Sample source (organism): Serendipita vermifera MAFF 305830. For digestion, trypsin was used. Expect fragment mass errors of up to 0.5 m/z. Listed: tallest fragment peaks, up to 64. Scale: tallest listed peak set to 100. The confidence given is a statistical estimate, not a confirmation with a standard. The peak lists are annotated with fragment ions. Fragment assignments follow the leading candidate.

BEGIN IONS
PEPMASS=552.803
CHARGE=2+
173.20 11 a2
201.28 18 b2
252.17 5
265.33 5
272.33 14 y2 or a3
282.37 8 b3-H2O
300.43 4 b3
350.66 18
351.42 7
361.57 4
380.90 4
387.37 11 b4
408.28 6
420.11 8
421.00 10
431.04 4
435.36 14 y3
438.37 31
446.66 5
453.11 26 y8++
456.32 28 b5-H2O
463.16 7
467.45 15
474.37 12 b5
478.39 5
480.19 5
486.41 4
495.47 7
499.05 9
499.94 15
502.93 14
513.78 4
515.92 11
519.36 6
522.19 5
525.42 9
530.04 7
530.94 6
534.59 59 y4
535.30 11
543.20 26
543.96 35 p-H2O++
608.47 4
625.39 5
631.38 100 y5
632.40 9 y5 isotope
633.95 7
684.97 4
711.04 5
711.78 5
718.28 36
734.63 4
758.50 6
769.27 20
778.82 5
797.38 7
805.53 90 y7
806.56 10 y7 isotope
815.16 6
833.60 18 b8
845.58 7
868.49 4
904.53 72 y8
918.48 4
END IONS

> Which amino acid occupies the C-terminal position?
Arginine, written R.

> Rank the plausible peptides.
{"VTVSSPVYPR": 0.99}

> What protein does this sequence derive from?
Lipid droplet-associated perilipin protein (M408DRAFT_18204, A0A0C3ASN5), residues 61 to 70.

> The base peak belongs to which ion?
m/z 631.38 is due to y5, that is, the last 5 residues (PVYPR), charge 1+.